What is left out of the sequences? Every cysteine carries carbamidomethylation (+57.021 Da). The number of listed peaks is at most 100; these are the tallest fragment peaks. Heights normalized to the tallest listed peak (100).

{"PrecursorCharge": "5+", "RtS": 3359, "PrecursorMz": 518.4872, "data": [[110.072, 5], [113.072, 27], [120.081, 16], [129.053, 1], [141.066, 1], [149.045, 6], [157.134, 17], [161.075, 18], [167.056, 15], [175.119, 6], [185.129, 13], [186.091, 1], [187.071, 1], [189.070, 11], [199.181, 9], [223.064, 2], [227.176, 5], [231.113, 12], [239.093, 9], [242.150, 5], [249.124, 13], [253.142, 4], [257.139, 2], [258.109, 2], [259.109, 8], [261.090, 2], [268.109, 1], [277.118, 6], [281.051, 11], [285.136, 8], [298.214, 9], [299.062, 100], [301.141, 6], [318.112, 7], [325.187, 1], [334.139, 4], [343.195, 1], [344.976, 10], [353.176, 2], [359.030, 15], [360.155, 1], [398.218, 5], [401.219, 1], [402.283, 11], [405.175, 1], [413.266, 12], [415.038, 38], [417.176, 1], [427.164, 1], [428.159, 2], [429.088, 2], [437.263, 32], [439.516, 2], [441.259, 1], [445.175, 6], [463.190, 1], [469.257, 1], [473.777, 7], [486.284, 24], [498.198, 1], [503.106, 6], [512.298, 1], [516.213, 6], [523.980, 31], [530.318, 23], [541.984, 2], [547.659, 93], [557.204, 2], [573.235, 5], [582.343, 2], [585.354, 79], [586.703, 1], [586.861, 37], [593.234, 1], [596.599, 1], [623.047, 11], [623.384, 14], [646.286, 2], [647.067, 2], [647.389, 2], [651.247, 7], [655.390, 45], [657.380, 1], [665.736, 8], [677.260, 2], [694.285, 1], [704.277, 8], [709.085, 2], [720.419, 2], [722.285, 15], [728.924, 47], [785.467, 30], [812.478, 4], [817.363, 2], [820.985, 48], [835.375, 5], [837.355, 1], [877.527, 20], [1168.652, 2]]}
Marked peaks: 175.119 -> y1 | 402.283 -> y3 | 473.777 -> y8^2 | 530.318 -> y9^2 | 586.861 -> y10^2 | 655.390 -> y11^2 | 437.263 -> y11^3 | 728.924 -> y12^2 | 486.284 -> y12^3 | 785.467 -> y13^2 | 523.980 -> y13^3 | 820.985 -> y14^2 | 547.659 -> y14^3 | 877.527 -> y15^2 | 585.354 -> y15^3 | 623.047 -> y16^3 | 665.736 -> y18^3 | 189.070 -> b2 | 318.112 -> b3 | 651.247 -> b6 | 722.285 -> b7 | 835.375 -> b8 | 812.478 -> y14-NH3^2 | 704.277 -> b7-H2O | 817.363 -> b8-H2O | 161.075 -> a2 | 694.285 -> a7 | 157.134 -> internal AI-CO | 185.129 -> internal AI | 187.071 -> internal EG | 199.181 -> internal II-CO | 227.176 -> internal II | 242.150 -> internal GAI | 249.124 -> internal EF-CO | 257.139 -> internal FH-CO | 258.109 -> internal EGA | 259.109 -> internal EF-H2O | 261.090 -> internal ME | 277.118 -> internal EF | 285.136 -> internal FH | 298.214 -> internal AII | 334.139 -> internal FEG | 398.218 -> internal LFH | 405.175 -> internal FEGA | 469.257 -> internal ALFH | 110.072 -> immonium H | 120.081 -> immonium F | 623.384 -> y16^3 isotope
Plausible peptides:
1. GMEFEGAIIALFHLLATRTDKVR, 0.99
Modified residues: none
Molecular formula: C117H190N32O32S
Precursor mass error: +2.0 ppm
Bonds covered: 15 of 22
Protein match: Protein transport protein Sec61 subunit alpha isoform 1 (SEC61A1, P61619)
Taxon: Homo sapiens
Order not fixed by the main ion series: G1-M2, F4-E5, A16-D20, K21-V22

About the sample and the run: The sample was prepared from Homo sapiens. Protein cleavage by trypsin. For these spectra the fragmentation method was HCD.